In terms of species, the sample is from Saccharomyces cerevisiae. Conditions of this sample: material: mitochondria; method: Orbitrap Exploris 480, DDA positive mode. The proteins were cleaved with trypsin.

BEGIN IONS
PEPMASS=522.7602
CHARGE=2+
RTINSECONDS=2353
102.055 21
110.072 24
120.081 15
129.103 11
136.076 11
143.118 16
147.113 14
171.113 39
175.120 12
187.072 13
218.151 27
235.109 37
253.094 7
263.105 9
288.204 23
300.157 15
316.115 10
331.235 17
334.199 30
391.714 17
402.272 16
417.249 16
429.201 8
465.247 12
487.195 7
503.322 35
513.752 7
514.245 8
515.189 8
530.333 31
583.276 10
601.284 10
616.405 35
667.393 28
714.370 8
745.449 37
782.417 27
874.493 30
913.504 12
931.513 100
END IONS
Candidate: DFDHLELR (99%)
Mods: none
Molecular formula: C46H69N13O15
Monoisotopic mass: 1043.5036 Da
Bond coverage: 7 of 7
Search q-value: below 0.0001
Protein match: Lysine--tRNA ligase, mitochondrial (MSK1, P32048)
Residues: 272-279
Stretches of unproven order: none
Fragment annotation:
* 175.120 = y1
* 288.204 = y2
* 417.249 = y3
* 530.333 = y4
* 667.393 = y5
* 334.199 = y5^2
* 782.417 = y6
* 391.714 = y6^2
* 465.247 = y7^2
* 263.105 = b2
* 515.189 = b4
* 235.109 = a2
* 487.195 = a4
* 513.752 = p-H2O^2
* 514.245 = p-NH3^2
* 102.055 = imm E
* 110.072 = imm H
* 120.081 = imm F
Looks chimeric with: LGEELTAIAK, charge 2, m/z 522.80; its peaks: y1 147.113, b2 171.113, y2 218.151, b3 300.157, y3 331.235, y4 402.272, b4 429.201, y5 503.322, y6 616.405, b7 714.370, y7 745.449, y8 874.493, y9 931.513